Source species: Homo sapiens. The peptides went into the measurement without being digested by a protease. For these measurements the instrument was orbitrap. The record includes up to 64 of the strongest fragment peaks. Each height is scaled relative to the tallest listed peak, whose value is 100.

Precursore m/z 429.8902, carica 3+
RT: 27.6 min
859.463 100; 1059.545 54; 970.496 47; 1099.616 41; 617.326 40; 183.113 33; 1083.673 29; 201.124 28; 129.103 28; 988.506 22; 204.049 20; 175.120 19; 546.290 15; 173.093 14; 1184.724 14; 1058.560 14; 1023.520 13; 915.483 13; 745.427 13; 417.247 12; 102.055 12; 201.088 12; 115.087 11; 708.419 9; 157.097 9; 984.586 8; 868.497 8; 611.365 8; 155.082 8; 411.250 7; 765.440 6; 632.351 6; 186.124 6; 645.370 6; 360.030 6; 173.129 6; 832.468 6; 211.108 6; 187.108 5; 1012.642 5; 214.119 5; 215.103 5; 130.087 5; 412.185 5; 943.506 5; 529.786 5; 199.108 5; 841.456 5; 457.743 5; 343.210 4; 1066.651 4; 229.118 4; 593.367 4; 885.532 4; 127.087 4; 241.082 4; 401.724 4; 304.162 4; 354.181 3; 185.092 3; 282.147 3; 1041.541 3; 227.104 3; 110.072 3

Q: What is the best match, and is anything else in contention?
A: EVAEGGKAELER (0.99)

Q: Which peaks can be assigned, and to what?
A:
  859.463 y8
  1059.545 y10
  970.496 y9-H2O
  617.326 y5
  201.124 a2
  988.506 y9
  175.120 y1
  546.290 y4
  173.093 internal AE-CO
  745.427 y6
  417.247 y3
  102.055 a1
  201.088 internal AE
  186.124 internal GK
  211.108 b2-H2O
  841.456 y8-H2O
  229.118 b2
  401.724 y7²⁺
  304.162 y2
  282.147 b3-H2O
  1041.541 y10-H2O

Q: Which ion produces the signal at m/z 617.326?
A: That's y5 at m/z 617.326, in other words the last 5 residues (AELER), charge 1+.